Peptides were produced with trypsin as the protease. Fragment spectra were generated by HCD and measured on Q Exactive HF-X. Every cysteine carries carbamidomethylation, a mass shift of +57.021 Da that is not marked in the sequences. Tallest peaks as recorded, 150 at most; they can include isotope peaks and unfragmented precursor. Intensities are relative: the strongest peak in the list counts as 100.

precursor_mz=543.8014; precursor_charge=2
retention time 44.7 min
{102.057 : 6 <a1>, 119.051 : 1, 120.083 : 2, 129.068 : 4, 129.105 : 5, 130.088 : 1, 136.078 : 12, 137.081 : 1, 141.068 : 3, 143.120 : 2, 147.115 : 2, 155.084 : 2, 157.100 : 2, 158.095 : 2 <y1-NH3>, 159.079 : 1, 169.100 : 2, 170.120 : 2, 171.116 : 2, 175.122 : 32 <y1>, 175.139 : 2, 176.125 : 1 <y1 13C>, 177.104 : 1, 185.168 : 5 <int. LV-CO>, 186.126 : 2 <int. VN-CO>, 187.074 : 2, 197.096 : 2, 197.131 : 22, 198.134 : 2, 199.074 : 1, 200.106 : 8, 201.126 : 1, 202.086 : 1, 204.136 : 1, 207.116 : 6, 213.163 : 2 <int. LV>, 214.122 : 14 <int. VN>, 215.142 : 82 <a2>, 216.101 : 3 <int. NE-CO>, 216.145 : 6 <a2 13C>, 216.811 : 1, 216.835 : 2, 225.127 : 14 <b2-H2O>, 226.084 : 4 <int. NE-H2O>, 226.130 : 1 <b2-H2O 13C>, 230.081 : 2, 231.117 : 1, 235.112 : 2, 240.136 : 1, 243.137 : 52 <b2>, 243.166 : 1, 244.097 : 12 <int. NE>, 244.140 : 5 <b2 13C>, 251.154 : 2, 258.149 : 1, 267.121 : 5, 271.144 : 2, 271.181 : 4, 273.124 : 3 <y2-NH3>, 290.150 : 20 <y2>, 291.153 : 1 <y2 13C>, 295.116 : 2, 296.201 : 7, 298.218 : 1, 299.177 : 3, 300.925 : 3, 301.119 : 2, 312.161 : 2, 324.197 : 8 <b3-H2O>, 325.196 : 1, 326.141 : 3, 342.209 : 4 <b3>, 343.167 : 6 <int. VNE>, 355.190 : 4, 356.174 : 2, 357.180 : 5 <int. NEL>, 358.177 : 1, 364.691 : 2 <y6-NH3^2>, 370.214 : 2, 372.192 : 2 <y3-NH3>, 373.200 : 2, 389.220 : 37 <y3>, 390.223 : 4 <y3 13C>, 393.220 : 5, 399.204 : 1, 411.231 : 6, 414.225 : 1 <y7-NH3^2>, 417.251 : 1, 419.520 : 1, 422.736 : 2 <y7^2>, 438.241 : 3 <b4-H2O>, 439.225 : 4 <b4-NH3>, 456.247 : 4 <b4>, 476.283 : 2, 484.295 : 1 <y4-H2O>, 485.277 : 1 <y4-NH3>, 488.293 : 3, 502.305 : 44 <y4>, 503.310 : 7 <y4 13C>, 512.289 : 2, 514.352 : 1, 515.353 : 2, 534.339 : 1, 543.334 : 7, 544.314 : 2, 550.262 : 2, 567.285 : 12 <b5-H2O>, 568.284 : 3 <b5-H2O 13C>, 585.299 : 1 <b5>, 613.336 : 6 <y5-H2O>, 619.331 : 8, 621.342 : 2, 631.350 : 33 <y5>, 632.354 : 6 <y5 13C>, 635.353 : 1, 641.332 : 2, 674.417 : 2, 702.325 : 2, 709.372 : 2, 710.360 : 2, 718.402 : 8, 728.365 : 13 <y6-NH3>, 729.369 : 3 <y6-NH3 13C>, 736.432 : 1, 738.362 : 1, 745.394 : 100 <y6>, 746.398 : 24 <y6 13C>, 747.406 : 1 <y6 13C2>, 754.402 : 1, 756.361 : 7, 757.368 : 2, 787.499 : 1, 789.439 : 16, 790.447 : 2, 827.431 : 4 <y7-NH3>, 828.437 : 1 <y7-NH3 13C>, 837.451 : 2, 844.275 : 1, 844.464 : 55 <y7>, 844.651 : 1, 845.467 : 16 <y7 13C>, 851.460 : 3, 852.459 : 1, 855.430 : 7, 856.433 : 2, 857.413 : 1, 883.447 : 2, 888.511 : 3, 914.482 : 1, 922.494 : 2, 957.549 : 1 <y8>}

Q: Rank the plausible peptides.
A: ELVNELVDR - 99%
Probably mixed in: AGAVAVMALER, charge 2, m/z 544.31; its peaks: 129.068 b2, 200.106 b3, 299.177 b4, 370.214 b5, 417.251 y3, 488.293 y4, 619.331 y5, 718.402 y6, 789.439 y7, 888.511 y8